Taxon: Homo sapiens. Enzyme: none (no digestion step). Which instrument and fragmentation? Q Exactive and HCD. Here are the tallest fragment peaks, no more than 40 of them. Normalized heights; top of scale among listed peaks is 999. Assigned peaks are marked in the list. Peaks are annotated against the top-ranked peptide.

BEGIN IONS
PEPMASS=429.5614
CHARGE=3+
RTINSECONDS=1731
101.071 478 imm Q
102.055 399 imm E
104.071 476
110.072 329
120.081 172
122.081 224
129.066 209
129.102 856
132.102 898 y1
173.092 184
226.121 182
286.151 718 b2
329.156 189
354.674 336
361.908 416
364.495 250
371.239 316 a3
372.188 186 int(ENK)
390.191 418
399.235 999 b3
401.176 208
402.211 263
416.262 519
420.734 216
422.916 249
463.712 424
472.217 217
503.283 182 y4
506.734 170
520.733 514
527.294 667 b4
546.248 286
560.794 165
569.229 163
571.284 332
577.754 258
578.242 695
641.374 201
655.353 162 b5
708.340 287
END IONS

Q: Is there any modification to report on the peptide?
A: The answer is no.

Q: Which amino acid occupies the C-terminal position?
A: The residue is leucine or isoleucine (L/I).

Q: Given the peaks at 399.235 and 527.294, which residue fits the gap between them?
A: Gap: 128.059 | Match: glutamine (Q) | Residue mass: 128.059

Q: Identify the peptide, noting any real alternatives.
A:
  RELQQENKEL, 0.99
Likely interfering peptide: REDAVHAM[Oxidation]NNL (3+), giving 401.18 (b3), 472.22 (b4), 571.28 (b5), 708.34 (b6)